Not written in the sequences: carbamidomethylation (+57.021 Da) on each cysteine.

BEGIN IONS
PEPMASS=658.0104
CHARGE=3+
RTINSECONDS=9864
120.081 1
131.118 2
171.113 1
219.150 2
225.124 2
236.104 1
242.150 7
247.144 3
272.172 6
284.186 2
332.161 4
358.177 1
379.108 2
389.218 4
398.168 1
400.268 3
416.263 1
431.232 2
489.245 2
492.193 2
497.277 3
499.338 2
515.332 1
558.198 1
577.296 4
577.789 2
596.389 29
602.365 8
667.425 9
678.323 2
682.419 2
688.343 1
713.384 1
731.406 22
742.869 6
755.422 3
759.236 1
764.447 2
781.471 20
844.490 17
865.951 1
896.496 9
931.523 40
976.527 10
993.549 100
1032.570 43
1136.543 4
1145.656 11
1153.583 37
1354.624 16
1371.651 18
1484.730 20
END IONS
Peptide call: IQFVLW[Dioxidation]CPDNAPVKPR (confidence 0.90)
Modifications: dioxidation on W6
Formula: C90H138N24O24S
Precursor error: +2.9 ppm
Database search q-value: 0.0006
Protein match: Actin depolymerizing factor ADF (ADF, O15902)
Protein positions: 69-84
Neutral mass: 1971.009 Da
Fragment matches: 120.08 = F immonium, 219.15 = int(FV-CO), 225.12 = b2-NH3, 242.15 = b2, 247.14 = int(FV), 272.17 = y2, 332.16 = int(LW[Dioxidation]), 379.11 = int(W[Dioxidation]C), 389.22 = b3, 398.17 = int(PDNA), 400.27 = y3, 431.23 = int(VLW[Dioxidation]), 492.19 = int(LW[Dioxidation]C), 497.28 = y9^2, 499.34 = y4, 577.30 = y10^2, 596.39 = y5, 667.43 = y6, 742.87 = y12^2, 764.45 = y7-NH3, 781.47 = y7, 896.50 = y8, 976.53 = y9-NH3, 993.55 = y9, 1136.54 = y10-NH3, 1153.58 = y10, 1354.62 = y11-NH3, 1371.65 = y11, 1484.73 = y12

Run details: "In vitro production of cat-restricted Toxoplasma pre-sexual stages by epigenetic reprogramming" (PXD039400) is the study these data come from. Species in the dataset: Homo sapiens and Toxoplasma gondii RH. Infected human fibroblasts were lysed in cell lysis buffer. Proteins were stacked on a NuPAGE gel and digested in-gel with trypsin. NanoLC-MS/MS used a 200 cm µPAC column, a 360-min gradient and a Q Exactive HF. The sample: strain: RH AP2XII-1 mAID / AP2XI-2 mAID; material: infected human foreskin fibroblast cells; genotype: AP2XII-1 and AP2XI-2 conditional double knockdown (auxin-inducible degron); treatment: indole-3-acetic acid (AP2 depletion); time: 48 h; medium: DMEM with 10% fetal bovine serum. The protease used was trypsin. Spectra from Q Exactive HF.